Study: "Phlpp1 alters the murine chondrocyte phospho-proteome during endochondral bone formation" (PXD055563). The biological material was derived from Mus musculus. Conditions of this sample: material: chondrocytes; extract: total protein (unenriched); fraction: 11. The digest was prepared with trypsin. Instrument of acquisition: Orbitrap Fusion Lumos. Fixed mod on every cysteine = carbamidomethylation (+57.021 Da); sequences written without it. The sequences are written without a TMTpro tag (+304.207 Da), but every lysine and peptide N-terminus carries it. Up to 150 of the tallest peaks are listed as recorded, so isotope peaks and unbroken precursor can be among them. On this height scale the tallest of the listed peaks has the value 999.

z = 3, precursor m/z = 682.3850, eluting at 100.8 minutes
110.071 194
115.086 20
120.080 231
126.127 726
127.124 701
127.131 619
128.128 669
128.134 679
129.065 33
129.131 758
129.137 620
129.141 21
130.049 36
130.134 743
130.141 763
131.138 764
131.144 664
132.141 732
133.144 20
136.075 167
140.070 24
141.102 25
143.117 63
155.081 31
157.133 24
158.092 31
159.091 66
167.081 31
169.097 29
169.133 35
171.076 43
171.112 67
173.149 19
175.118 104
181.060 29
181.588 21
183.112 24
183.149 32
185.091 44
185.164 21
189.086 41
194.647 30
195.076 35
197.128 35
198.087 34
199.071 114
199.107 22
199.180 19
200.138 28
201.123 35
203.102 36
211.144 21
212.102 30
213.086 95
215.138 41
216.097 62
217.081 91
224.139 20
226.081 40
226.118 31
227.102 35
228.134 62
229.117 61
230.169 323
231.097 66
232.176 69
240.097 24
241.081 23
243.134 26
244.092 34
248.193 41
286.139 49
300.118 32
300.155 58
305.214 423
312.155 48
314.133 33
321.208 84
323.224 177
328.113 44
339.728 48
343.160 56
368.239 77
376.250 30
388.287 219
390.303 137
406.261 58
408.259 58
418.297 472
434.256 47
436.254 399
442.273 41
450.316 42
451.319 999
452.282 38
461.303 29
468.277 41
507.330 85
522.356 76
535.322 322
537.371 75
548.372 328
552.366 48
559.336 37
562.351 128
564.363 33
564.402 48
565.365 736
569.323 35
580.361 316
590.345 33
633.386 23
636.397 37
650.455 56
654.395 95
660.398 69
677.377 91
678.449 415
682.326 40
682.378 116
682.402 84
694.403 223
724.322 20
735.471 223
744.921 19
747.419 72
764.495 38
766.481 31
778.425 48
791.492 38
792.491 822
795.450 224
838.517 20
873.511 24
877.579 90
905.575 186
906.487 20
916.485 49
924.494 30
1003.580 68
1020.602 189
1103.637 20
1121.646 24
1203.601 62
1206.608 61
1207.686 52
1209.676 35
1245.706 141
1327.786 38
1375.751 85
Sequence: LFIGGLN(+0.98)TETNEK (confident, 99%)
Elemental formula: C79[13C]14H151N17[15N]4O29
Precursor error: -0.3 ppm
Bond coverage: 12 of 12
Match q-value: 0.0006
Order not shown by the fragments: none
Annotation:
imm F	120.080
reporter	126.127
reporter	127.124
reporter	127.131
reporter	128.128
reporter	128.134
reporter	129.131
reporter	129.137
reporter	129.141
reporter	130.134
reporter	130.141
reporter	131.138
reporter	131.144
reporter	132.141
reporter	133.144
IG-CO internal	143.117
IG internal	171.112
N(+0.98)T-CO internal	189.086
TN-H2O internal	198.087
N(+0.98)T-H2O internal	199.071
LN(+0.98)-CO internal	201.123
TE-CO internal	203.102
TE-H2O internal	213.086
TN internal	216.097
N(+0.98)T internal	217.081
NE-H2O internal	226.081
IGG internal	228.134
LN(+0.98) internal	229.117
TE internal	231.097
NE internal	244.092
GLN(+0.98) internal	286.139
intact tag	305.214
GGLN(+0.98) internal	343.160
a1	390.303
b1	418.297
y1	451.319
a2	537.371
y2-H2O	562.351
b2	565.365
y2	580.361
a3	650.455
y3-NH3	677.377
b3	678.449
y3	694.403
b4	735.471
a5	764.495
y4-NH3	778.425
b5	792.491
y4	795.450
a6	877.579
b6	905.575
y5-H2O	906.487
y5	924.494
b7-NH3	1003.580
b7	1020.602
b8-H2O	1103.637
b8	1121.646